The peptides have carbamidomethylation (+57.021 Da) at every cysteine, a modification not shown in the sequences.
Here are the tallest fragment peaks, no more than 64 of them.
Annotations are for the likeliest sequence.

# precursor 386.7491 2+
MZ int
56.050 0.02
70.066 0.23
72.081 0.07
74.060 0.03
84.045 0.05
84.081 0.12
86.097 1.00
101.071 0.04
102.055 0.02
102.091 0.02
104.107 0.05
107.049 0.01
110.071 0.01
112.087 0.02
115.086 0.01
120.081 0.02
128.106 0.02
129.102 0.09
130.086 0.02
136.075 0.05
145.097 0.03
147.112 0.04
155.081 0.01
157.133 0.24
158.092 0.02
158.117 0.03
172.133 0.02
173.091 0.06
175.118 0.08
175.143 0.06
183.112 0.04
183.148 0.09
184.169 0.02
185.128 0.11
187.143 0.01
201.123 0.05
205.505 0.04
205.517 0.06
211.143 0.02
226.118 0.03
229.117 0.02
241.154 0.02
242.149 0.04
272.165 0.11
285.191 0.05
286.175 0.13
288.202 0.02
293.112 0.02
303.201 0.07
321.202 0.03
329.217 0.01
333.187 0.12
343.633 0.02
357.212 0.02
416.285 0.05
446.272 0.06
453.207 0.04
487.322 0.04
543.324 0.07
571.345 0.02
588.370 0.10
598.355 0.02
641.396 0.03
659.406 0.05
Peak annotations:
| m/z | ion |
|---|---|
| 147.112 | y1 +K |
| 487.322 | y4 +QVI |
| 588.370 | y5 +T |
| 659.406 | y6 +A |
| 185.128 | b2 +LA |
| 286.175 | b3 +T |
| 129.102 | y1-H2O |
| 130.086 | y1-NH3 |
| 571.345 | y5-NH3 |
| 641.396 | y6-H2O |
| 321.202 | y6-H2O²⁺ |
| 157.133 | a2 |
| 145.097 | internal-AT-CO |
| 155.081 | internal-AT-H2O |
| 173.091 | internal-AT |
| 72.081 | immonium V |
| 74.060 | immonium T |
| 84.045 | immonium Q-NH3 |
| 84.081 | immonium K-NH3 |
| 86.097 | immonium L/I |
| 101.071 | immonium Q |
Interpretation: LATQVIK [probable, 90%]
Precursor mass error: -2.3 ppm | Matched intensity: 56% | Backbone bonds with an ion: 4 of 6 | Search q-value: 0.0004 | Protein: Intermembrane lipid transfer protein VPS13C (Vps13c, Q8BX70)

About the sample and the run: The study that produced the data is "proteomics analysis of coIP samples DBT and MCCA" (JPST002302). The sample was obtained from Mus musculus. Recorded for this sample: treatment: anti-MCCA antibody pull-down. Peptides were produced with trypsin as the protease. Which instrument and fragmentation? Q Exactive and HCD.